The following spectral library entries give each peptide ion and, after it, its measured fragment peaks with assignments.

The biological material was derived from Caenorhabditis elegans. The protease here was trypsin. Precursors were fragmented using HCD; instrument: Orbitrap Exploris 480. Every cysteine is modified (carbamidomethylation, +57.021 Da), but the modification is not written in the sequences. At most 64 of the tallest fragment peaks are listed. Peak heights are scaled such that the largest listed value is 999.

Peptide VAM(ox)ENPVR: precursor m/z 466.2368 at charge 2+
129.102 326
130.086 112
136.075 354
138.054 163
143.117 517 a2
147.112 244
155.080 84
157.096 703
171.112 421 b2
175.118 255 y1
183.148 389
185.091 520
185.110 49
199.108 61
202.052 64
211.143 115
218.149 134
219.078 155
243.108 91
245.170 62
274.186 51 y2
277.084 77
280.164 72
293.112 69
298.176 60
318.148 55 b3
319.197 120
320.122 61
349.184 213 y6-CH4SO++
371.238 413 y3
372.236 64
372.669 88 y6-NH3++
381.182 226 y6++
384.701 225 y7-CH4SO++
390.233 81
391.127 51 int M(ox)EN
413.228 58
415.203 196
416.702 213 y7++
421.739 92
422.239 999
434.235 160 precursor-CH4SO++
456.743 52
457.243 96
485.280 358 y4
501.266 66
518.291 76
596.308 54 y5-H2O
603.307 73
614.322 765 y5
616.311 115
632.332 536
633.336 937
670.347 109
688.365 46
697.358 376 y6-CH4SO
729.393 49
732.352 89
745.417 224
746.419 837
761.355 517 y6
768.392 268 y7-CH4SO
832.396 436 y7
843.475 100
Probability: 99%

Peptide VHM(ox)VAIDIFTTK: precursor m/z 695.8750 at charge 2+
120.080 171 imm. F
129.102 184 y1-H2O
130.086 81 y1-NH3
133.060 132
136.075 108
147.112 177 y1
159.075 46
166.060 451
166.077 34
174.054 36
175.119 72
199.180 102
209.138 212 a2
219.116 40
220.107 303
221.104 37
227.175 58
237.134 999 b2
248.068 48
248.159 195 y2
276.064 107
285.100 70 int HM(ox)
286.102 76
313.097 33
318.149 40 int M(ox)VA
320.171 163 b3-CH4SO
349.207 143 y3
384.168 300 b3
412.161 34
483.237 82 b4
496.272 142 y4
550.298 60
554.273 91 b5
609.358 151 y5
614.339 242 y11-CH4SO++
637.325 36 y11-H2O++
644.407 34
646.336 433 y11++
646.462 33
663.873 148 precursor-CH4SO++
664.373 159 precursor-CH4SO++ isotope
724.386 94 y6
749.429 39
773.477 57
782.374 91
783.389 51
796.396 51
820.402 39
837.472 112 y7
844.513 55
895.467 80 b8
908.502 299 y8
919.486 39
959.538 57
1007.001 38
1007.573 312 y9
1010.521 37
1016.558 182
1018.495 43
1034.493 60
1090.610 412 y10-CH4SO
1117.601 180
1154.607 371 y10
1165.533 107
Probability: 99%

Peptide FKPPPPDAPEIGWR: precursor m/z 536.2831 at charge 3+
120.080 342 imm. F
129.102 605
132.077 110
175.118 133 y1
187.143 999
215.138 250
227.103 97
243.107 126
261.931 82
274.185 390
282.634 78
379.200 442 y6++
400.227 270
416.259 124
418.217 215 y3
431.790 72
531.299 356 y4
547.299 424
569.280 170 y10++
575.295 92
630.356 151
660.345 231 y5
666.334 102 y12++
666.834 178
745.378 284
757.404 266 y6
828.442 92 y7
858.458 852
949.397 136
1466.338 86
Probability: 99%

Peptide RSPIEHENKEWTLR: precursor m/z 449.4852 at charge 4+
129.102 317
130.064 276
136.075 112
157.102 981
159.090 239 imm. W
170.058 95
171.098 78 b3++
175.118 475 y1
208.107 172
213.644 360
236.101 70
243.143 90 int NK
244.139 351 b2
249.097 107 int EH-H2O
267.107 154 int EH
279.653 226 y4-NH3++
288.203 325 y2
341.195 67 b3
360.691 327 b6++
376.193 109
389.191 75
389.249 841 y3
392.534 64
398.206 290
401.533 143
401.865 185
404.874 301 y9+++
407.538 261 b10+++
408.199 67
425.214 238 b7++
426.279 219 a4
442.215 82
444.981 458 precursor-H2O++++
445.232 477 precursor-NH3++++
454.278 505 b4
454.559 121
460.231 318
469.563 143 b11+++
482.234 434 b8++
489.275 91
490.753 72
529.270 227 y8-H2O++
537.767 98 b9-NH3++
538.282 228 y8++
546.284 177 b9++
555.324 136 a5
575.328 999 y4
583.317 679 b5
590.324 133
597.809 64 y9-H2O++
601.796 178 b10-H2O++
603.245 65
606.805 465 y9++
610.800 145 b10++
620.287 72
621.268 70
661.363 121
662.331 207 y10-H2O++
662.825 117 y10-NH3++
671.327 142 y10++
704.369 294 y5
720.371 67 b6
946.501 148 y7
1075.550 77 y8
Probability: 99%

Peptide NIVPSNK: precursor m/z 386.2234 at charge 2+
120.080 999
129.102 352 y1-H2O
130.086 61 y1-NH3
136.075 57
141.066 81
141.101 126
143.081 110
143.117 124
147.112 136 y1
155.117 121
159.076 78
161.091 120
167.081 44
171.076 97
171.112 72
175.118 219
183.112 102
185.163 54
187.143 64
189.087 72
191.117 118
197.128 78
199.179 140
200.138 838 a2
212.102 49
215.139 76
228.133 248 b2
244.165 67
261.155 68 y2
265.153 82
304.826 83
341.218 296
342.173 52
348.187 94 y3
349.172 68
350.689 268
369.193 42
371.239 41
390.208 56
413.218 91
427.227 50 y4-H2O
428.224 77
430.876 50
436.550 114
436.880 137
437.216 46
445.238 589 y4
456.733 351
469.275 201
489.277 80
505.240 46
505.740 72
514.249 195
530.301 63
544.304 403 y5
582.367 137
599.298 120
603.314 198
626.323 104
654.821 58
659.344 90
667.377 91
697.339 65
700.372 47
Probability: 99%